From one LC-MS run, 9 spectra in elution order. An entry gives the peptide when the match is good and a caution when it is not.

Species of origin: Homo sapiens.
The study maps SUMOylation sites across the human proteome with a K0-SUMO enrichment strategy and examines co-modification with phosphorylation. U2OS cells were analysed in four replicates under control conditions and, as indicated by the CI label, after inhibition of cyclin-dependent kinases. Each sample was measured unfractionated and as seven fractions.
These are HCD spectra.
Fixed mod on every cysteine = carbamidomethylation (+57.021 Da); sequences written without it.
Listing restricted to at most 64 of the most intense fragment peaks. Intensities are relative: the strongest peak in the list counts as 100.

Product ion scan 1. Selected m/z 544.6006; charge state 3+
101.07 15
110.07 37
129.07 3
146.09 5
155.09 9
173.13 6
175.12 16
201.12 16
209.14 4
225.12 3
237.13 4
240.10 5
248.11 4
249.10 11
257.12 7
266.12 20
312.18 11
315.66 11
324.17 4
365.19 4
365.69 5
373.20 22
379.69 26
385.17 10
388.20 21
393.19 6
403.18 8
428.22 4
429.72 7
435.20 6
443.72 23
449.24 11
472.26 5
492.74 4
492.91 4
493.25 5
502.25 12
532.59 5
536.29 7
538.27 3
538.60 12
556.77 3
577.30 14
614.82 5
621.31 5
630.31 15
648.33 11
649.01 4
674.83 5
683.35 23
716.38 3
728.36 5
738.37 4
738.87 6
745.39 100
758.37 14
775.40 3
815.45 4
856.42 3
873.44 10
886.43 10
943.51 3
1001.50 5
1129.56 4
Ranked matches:
#1 HQHVQQQPAQHHR as its M+1 isotope | strong, 90%
PTMs: none | Precursor neutral mass: 1630.780 Da (M+1 peak) | Residues the ladder does not order: H1-Q2
Matched peaks: 175.12 = y1 +R | 312.18 = y2 +H | 449.24 = y3 +H | 225.12 = y3 2+ | 577.30 = y4 +Q | 648.33 = y5 +A | 745.39 = y6 +P | 373.20 = y6 2+ | 873.44 = y7 +Q | 1001.50 = y8 +Q | 1129.56 = y9 +Q | 614.82 = y10 2+ +V | 683.35 = y11 2+ +H | 266.12 = b2 +HQ | 403.18 = b3 +H | 502.25 = b4 +V | 630.31 = b5 +Q | 315.66 = b5 2+ | 758.37 = b6 +Q | 379.69 = b6 2+ | 886.43 = b7 +Q | 443.72 = b7 2+ | 728.36 = y6-NH3 | 856.42 = y7-NH3 | 492.74 = y8-NH3 2+ | 556.77 = y9-NH3 2+ | 674.83 = y11-NH3 2+ | 738.87 = y12-NH3 2+ | 248.11 = b2-H2O | 249.10 = b2-NH3 | 385.17 = b3-H2O | 435.20 = b7-NH3 2+ | 538.27 = p-H2O 3+ | 538.60 = p-NH3 3+ | 209.14 = internal HV-CO | 237.13 = internal HV | 257.12 = internal QQ | 365.19 = internal QHV | 493.25 = internal QHVQ | 101.07 = imm Q | 110.07 = imm H

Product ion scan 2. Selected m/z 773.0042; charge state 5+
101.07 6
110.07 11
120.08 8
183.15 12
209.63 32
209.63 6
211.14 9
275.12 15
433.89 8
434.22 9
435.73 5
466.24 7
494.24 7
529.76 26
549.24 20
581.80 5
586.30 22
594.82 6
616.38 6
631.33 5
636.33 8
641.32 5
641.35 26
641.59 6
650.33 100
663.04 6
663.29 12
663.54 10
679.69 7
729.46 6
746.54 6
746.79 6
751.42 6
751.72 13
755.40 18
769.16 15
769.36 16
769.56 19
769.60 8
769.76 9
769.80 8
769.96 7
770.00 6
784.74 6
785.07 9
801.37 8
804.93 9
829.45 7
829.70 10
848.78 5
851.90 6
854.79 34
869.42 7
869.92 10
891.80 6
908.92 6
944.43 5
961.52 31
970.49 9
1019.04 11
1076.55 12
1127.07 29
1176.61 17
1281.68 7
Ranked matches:
#1 HHHHPPMIALQPLVTDDPTQVHHHQEVILVQTR | strong, 90%
PTMs: none | Precursor neutral mass: 3859.985 Da | Residues the ladder does not order: P5-I8, P18-V27, L29-R33
Matched peaks: 616.38 = y5 | 729.46 = y6 +I | 961.52 = y16 2+ | 641.35 = y16 3+ | 1019.04 = y17 2+ +D | 679.69 = y17 3+ | 1076.55 = y18 2+ +D | 1127.07 = y19 2+ +T | 751.72 = y19 3+ | 1176.61 = y20 2+ +V | 784.74 = y20 3+ | 1281.68 = y22 2+ +PL | 854.79 = y22 3+ | 275.12 = b2 +HH | 549.24 = b4 +HH | 494.24 = b8 2+ | 529.76 = b9 2+ +A | 586.30 = b10 2+ +L | 650.33 = b11 2+ +Q | 433.89 = b11 3+ | 466.24 = b12 3+ +P | 755.40 = b13 2+ +L | 804.93 = b14 2+ +V | 970.49 = b17 2+ +TDD | 769.60 = p-NH3 5+ | 183.15 = internal PL-CO | 211.14 = internal PL | 641.32 = internal PLVTDD | 101.07 = imm Q | 110.07 = imm H | 434.22 = b11 3+ isotope | 769.80 = p-NH3 5+ isotope | 770.00 = p-NH3 5+ 2nd isotope | 785.07 = y20 3+ isotope

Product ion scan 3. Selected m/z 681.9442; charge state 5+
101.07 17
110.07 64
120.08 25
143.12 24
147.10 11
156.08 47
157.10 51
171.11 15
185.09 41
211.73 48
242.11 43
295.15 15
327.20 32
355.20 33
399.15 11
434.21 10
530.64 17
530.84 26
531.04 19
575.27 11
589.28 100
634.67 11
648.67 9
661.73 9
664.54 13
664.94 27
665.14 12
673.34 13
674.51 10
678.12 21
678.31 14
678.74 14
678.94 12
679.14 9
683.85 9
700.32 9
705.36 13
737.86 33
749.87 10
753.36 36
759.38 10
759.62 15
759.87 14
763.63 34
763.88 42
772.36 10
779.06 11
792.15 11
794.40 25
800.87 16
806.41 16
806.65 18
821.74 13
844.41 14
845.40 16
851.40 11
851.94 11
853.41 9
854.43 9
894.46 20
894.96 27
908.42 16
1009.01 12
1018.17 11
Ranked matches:
#1 SPGLGGGEGGSHGVIQDLSILHQHVQQQPAQHH | strong, 90%
PTMs: none | Precursor neutral mass: 3404.685 Da | Residues the ladder does not order: G5-V14, I15-D17, H22-Q26, P29-H32
Matched peaks: 156.08 = y1 +H | 589.28 = y5 | 295.15 = y5 2+ | 845.40 = y7 +QQ | 737.86 = y12 2+ | 794.40 = y13 2+ +L | 894.46 = y15 2+ +SI | 664.54 = y32 5+ | 185.09 = b2 +SP | 242.11 = b3 +G | 355.20 = b4 +L | 575.27 = b14 2+ | 753.36 = b17 2+ +IQD | 853.41 = b19 2+ +LS | 854.43 = b26 3+ | 700.32 = y6-NH3 | 844.41 = b19-H2O 2+ | 157.10 = a2 | 327.20 = a4 | 143.12 = internal GL-CO | 171.11 = internal GL | 434.21 = internal PAQH | 101.07 = imm Q | 110.07 = imm H | 894.96 = y15 2+ isotope

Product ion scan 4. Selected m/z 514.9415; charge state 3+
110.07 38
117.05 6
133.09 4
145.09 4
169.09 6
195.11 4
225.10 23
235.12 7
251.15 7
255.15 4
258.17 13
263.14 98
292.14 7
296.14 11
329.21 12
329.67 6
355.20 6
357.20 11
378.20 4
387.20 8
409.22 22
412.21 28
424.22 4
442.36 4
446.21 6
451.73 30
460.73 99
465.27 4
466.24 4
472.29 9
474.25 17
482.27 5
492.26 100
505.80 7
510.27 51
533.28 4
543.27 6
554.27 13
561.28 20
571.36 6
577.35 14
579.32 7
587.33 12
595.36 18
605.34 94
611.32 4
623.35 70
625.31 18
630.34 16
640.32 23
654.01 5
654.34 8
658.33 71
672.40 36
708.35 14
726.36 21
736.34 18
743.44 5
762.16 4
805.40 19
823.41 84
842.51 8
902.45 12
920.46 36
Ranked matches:
#1 HSALTIPPTAGPHPF | very strong, 99%
PTMs: none | Precursor neutral mass: 1541.803 Da | Residues the ladder does not order: H1-S2, G11-H13, P14-F15
Matched peaks: 263.14 = y2 +PF | 554.27 = y5 +GPH | 625.31 = y6 +A | 726.36 = y7 +T | 823.41 = y8 +P | 412.21 = y8 2+ | 920.46 = y9 +P | 460.73 = y9 2+ | 225.10 = b2 +HS | 296.14 = b3 +A | 409.22 = b4 +L | 510.27 = b5 +T | 623.35 = b6 +I | 708.35 = y7-H2O | 805.40 = y8-H2O | 902.45 = y9-H2O | 451.73 = y9-H2O 2+ | 492.26 = b5-H2O | 605.34 = b6-H2O | 482.27 = a5 | 595.36 = a6 | 195.11 = internal PP | 235.12 = internal PH | 292.14 = internal GPH | 424.22 = internal PPTAG | 561.28 = internal PTAGPH | 110.07 = imm H

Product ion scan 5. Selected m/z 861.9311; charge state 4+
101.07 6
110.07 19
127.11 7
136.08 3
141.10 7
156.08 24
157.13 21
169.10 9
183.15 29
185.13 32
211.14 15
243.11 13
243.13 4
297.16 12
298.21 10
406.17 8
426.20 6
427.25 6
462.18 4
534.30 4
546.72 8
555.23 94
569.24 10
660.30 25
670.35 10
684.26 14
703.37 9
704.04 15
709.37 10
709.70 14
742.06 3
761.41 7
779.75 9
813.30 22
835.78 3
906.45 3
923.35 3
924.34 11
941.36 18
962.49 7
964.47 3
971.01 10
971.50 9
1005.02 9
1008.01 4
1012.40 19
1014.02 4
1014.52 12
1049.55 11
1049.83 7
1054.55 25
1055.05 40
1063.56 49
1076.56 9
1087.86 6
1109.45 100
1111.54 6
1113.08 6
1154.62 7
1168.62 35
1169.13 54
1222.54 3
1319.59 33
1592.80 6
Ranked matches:
#1 LALEQQQWLHAHHPLHSVPLPAQEDYYSH | very strong, 99%
PTMs: none | Precursor neutral mass: 3443.695 Da | Residues the ladder does not order: L1-A2, Q5-H13, P14-S17
Matched peaks: 156.08 = y1 +H | 243.11 = y2 +S | 406.17 = y3 +Y | 569.24 = y4 +Y | 684.26 = y5 +D | 813.30 = y6 +E | 941.36 = y7 +Q | 1012.40 = y8 +A | 1109.45 = y9 +P | 555.23 = y9 2+ | 1222.54 = y10 +L | 1319.59 = y11 +P | 660.30 = y11 2+ | 1049.83 = y26 3+ | 185.13 = b2 +LA | 298.21 = b3 +L | 427.25 = b4 +E | 1592.80 = b13 | 1014.02 = b17 2+ | 1063.56 = b18 2+ +V | 709.37 = b18 3+ | 1168.62 = b20 2+ +PL | 923.35 = y7-H2O | 924.34 = y7-NH3 | 462.18 = y7-H2O 2+ | 546.72 = y9-NH3 2+ | 1005.02 = b17-H2O 2+ | 1054.55 = b18-H2O 2+ | 1055.05 = b18-NH3 2+ | 157.13 = a2 | 141.10 = internal PA-CO | 169.10 = internal PA | 183.15 = internal PL-CO | 211.14 = internal PL | 243.13 = internal LE | 297.16 = internal PAQ | 426.20 = internal PAQE | 534.30 = internal PLHSV | 101.07 = imm Q | 110.07 = imm H | 136.08 = imm Y | 709.70 = b18 3+ isotope | 1169.13 = b20 2+ isotope

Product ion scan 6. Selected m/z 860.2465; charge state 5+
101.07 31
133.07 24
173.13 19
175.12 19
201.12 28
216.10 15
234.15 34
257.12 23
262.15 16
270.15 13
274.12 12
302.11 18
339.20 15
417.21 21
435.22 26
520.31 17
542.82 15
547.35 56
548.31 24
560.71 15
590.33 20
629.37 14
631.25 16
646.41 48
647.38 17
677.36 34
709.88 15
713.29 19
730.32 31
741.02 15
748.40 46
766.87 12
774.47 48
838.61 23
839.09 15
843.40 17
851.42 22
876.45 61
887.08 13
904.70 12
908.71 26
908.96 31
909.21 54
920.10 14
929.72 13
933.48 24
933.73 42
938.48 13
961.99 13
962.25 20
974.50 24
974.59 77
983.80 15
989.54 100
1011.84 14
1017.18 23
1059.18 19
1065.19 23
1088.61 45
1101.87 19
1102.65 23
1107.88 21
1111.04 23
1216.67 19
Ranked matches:
#1 CRRLSSFIVKENEQQPDHTN[Deamidated]RGTTEPLQISQVSLISK | very weak, 35%
#2 CRRLSSFIVKENEQQPDHTNRGTTEPLQISQVSLISK as its M+1 isotope | very weak, 10%
#3 something unlisted | weak, 55%
Precursor neutral mass: 4296.196 Da
Matched peaks (first sequence): 234.15 = y2 +SK | 547.35 = y5 +SLI | 646.41 = y6 +V | 774.47 = y7 +Q | 974.59 = y9 +IS | 1102.65 = y10 +Q | 974.50 = y26 3+ | 938.48 = b15 2+ | 542.82 = y10-H2O 2+ | 339.20 = internal PLQ | 435.22 = internal LSSF | 101.07 = imm Q
Probable co-eluting peptide: DWSNGAVLQASSQLSR, charge 2, m/z 859.93; its peaks: 175.12 = y1 | 262.15 = y2 | 302.11 = b2 | 590.33 = y5 | 631.25 = b6 | 677.36 = y6 | 730.32 = b7 | 748.40 = y7 | 843.40 = b8 | 876.45 = y8 | 989.54 = y9 | 1088.61 = y10 | 1216.67 = y12

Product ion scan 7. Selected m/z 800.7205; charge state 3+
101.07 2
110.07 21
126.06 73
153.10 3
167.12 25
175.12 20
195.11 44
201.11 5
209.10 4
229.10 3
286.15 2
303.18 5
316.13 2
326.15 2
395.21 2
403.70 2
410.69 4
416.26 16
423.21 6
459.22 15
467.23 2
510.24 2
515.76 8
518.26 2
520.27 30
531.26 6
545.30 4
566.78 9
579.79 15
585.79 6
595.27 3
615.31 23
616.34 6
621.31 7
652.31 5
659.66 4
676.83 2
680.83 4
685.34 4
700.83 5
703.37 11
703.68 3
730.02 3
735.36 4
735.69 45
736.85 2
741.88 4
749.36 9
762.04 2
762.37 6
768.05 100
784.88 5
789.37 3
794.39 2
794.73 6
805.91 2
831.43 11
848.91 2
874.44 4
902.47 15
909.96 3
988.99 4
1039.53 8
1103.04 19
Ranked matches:
#1 PPPMSAAHQLQAMHAQSAELQR as its M+1 isotope | strong, 90%
PTMs: none | Precursor neutral mass: 2399.140 Da (M+1 peak) | Residues the ladder does not order: P3-M4
Matched peaks: 175.12 = y1 +R | 303.18 = y2 +Q | 416.26 = y3 +L | 545.30 = y4 +E | 616.34 = y5 +A | 703.37 = y6 +S | 831.43 = y7 +Q | 902.47 = y8 +A | 1039.53 = y9 +H | 520.27 = y9 2+ | 585.79 = y10 2+ +M | 621.31 = y11 2+ +A | 685.34 = y12 2+ +Q | 741.88 = y13 2+ +L | 805.91 = y14 2+ +Q | 874.44 = y15 2+ +H | 909.96 = y16 2+ +A | 988.99 = y18 2+ +SA | 1103.04 = y20 2+ +PM | 735.69 = y20 3+ | 768.05 = y21 3+ +P | 195.11 = b2 +PP | 423.21 = b4 +PM | 510.24 = b5 +S | 652.31 = b7 +AA | 789.37 = b8 +H | 459.22 = b9 2+ +Q | 515.76 = b10 2+ +L | 579.79 = b11 2+ +Q | 615.31 = b12 2+ +A | 680.83 = b13 2+ +M | 749.36 = b14 2+ +H | 784.88 = b15 2+ +A | 848.91 = b16 2+ +Q | 286.15 = y2-NH3 | 676.83 = y12-NH3 2+ | 167.12 = a2 | 395.21 = a4 | 794.39 = p-H2O 3+ | 794.73 = p-NH3 3+ | 201.11 = internal PM-CO | 209.10 = internal AH | 229.10 = internal PM | 316.13 = internal PMS | 326.15 = internal PPM | 595.27 = internal PMSAAH | 101.07 = imm Q | 110.07 = imm H

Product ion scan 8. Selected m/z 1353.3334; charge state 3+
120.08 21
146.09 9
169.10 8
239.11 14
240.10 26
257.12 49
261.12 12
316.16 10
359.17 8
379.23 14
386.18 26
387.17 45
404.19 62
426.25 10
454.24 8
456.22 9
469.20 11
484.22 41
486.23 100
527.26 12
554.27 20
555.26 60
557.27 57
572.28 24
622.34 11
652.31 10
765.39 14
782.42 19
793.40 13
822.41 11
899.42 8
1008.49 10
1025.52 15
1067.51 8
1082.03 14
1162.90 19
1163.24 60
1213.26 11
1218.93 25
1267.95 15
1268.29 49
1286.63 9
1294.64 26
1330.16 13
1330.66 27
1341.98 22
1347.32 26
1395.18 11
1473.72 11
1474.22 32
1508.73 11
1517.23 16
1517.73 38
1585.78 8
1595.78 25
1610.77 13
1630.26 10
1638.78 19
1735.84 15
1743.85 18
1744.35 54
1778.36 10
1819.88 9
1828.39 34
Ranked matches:
#1 QQFPAPLGWSGTEAPTQVTVETHPVQETTFHVAPQQN | strong, 90%
PTMs: none | Precursor neutral mass: 4056.978 Da | Residues the ladder does not order: P4-A5, P6-L7, G8-W9, G11-A14, P15-V18, T19-H23, P24-V25, Q26-F30, H31-V32, P34-Q35, Q36-N37
Matched peaks: 261.12 = y2 +QN | 486.23 = y4 +PQ | 557.27 = y5 +A | 793.40 = y7 +HV | 1595.78 = y14 | 1082.03 = y19 2+ | 1294.64 = y23 2+ | 1473.72 = y27 2+ | 1517.23 = y28 2+ +S | 1638.78 = y30 2+ +GW | 1743.85 = y32 2+ +PL | 1218.93 = y34 3+ +PA | 1267.95 = y35 3+ +F | 257.12 = b2 +QQ | 404.19 = b3 +F | 572.28 = b5 +PA | 782.42 = b7 +PL | 1025.52 = b9 +GW | 1330.16 = b25 2+ | 469.20 = y4-NH3 | 1508.73 = y28-NH3 2+ | 1630.26 = y30-NH3 2+ | 239.11 = b2-H2O | 240.10 = b2-NH3 | 386.18 = b3-H2O | 387.17 = b3-NH3 | 484.22 = b4-NH3 | 554.27 = b5-H2O | 555.26 = b5-NH3 | 652.31 = b6-NH3 | 765.39 = b7-NH3 | 822.41 = b8-NH3 | 1008.49 = b9-NH3 | 1778.36 = b33-NH3 2+ | 1347.32 = p-H2O 3+ | 169.10 = internal PA | 316.16 = internal FPA | 379.23 = internal PAPL | 454.24 = internal PLGW | 622.34 = internal PAPLGW | 120.08 = imm F | 1268.29 = y35 3+ isotope | 1330.66 = b25 2+ isotope | 1474.22 = y27 2+ isotope | 1517.73 = y28 2+ isotope | 1744.35 = y32 2+ isotope

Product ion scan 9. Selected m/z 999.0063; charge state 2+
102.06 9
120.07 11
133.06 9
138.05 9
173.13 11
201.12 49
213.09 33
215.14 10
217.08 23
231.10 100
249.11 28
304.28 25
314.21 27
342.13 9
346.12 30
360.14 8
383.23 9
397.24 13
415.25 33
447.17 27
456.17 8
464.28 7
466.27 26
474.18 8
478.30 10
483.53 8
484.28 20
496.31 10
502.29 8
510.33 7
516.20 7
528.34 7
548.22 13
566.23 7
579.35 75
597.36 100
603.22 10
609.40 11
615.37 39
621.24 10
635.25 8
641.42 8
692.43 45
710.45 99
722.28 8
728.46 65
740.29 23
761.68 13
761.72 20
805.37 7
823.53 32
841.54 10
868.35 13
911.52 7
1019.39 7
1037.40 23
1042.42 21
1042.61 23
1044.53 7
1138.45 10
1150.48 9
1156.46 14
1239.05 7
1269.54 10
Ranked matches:
#1 SILTSLLLNSSQSSTSEET | very strong, 99%
PTMs: none | Precursor neutral mass: 1995.998 Da | Residues the ladder does not order: S1-I2, T15-E17
Matched peaks: 120.07 = y1 +T | 249.11 = y2 +E | 566.23 = y5 +TSE | 740.29 = y7 +SS | 868.35 = y8 +Q | 1042.42 = y10 +SS | 1156.46 = y11 +N | 1269.54 = y12 +L | 201.12 = b2 +SI | 314.21 = b3 +L | 415.25 = b4 +T | 502.29 = b5 +S | 615.37 = b6 +L | 728.46 = b7 +L | 841.54 = b8 +L | 1042.61 = b10 +NS | 102.06 = y1-H2O | 231.10 = y2-H2O | 360.14 = y3-H2O | 447.17 = y4-H2O | 548.22 = y5-H2O | 635.25 = y6-H2O | 722.28 = y7-H2O | 1138.45 = y11-H2O | 397.24 = b4-H2O | 484.28 = b5-H2O | 597.36 = b6-H2O | 710.45 = b7-H2O | 823.53 = b8-H2O | 173.13 = a2 | 215.14 = internal LT | 217.08 = internal SE | 346.12 = internal SEE